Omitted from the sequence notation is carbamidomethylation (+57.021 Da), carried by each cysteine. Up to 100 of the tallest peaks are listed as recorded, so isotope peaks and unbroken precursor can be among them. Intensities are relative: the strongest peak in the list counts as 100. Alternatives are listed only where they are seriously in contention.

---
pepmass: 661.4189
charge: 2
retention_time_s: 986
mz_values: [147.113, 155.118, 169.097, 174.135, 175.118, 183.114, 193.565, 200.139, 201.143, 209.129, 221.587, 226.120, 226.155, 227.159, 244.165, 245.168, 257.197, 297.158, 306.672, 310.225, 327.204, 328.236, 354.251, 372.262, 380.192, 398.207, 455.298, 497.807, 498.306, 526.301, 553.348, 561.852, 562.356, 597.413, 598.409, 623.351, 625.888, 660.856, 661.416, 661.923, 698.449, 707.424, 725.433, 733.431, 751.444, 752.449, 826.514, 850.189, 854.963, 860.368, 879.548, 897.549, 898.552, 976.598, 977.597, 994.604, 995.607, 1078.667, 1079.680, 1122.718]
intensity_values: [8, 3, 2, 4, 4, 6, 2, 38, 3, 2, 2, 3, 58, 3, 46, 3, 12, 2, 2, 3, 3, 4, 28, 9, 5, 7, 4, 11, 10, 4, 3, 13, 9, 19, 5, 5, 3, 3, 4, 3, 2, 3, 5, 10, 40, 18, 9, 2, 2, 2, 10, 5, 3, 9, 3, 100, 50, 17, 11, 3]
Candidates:
1. AKKPAGATPKKPK (high)
Elemental formula: C60H108N18O15; Precursor error: -0.7 ppm; Source protein: H1.5 linker histone, cluster member (H1-5, A0A9L0T952); Residues: 131-143; Order taken from the database: A1-K2, P9-K10
Assignments:
y1: 147.113
y2: 244.165
y3: 372.262
y5: 597.413
y6: 698.449
y8: 826.514
y9: 897.549
y10: 994.604
y10++: 497.807
y11: 1122.718
y11++: 561.852
b2: 200.139
b3: 328.236
b6: 553.348
b8: 725.433
b11: 1078.667
y2-H2O: 226.155
y3-H2O: 354.251
y9-H2O: 879.548
y10-H2O: 976.598
b2-NH3: 183.114
b3-H2O: 310.225
b8-H2O: 707.424
precursor++: 661.416
int(PA): 169.097
int(PAG): 226.120
int(KK): 257.197
int(PAGA): 297.158
int(TPK): 327.204
int(TPKK): 455.298
b2 isotope: 201.143
y2-H2O isotope: 227.159
y2 isotope: 245.168
y10++ isotope: 498.306
y11++ isotope: 562.356
precursor++ isotope: 661.923
y9 isotope: 898.552
y10-H2O isotope: 977.597
y10 isotope: 995.607
b11 isotope: 1079.680

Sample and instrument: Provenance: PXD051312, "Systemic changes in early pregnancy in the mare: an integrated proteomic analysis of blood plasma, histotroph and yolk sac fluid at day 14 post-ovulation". Organism: Equus caballus. Digest: trypsin. Ions fragmented via HCD.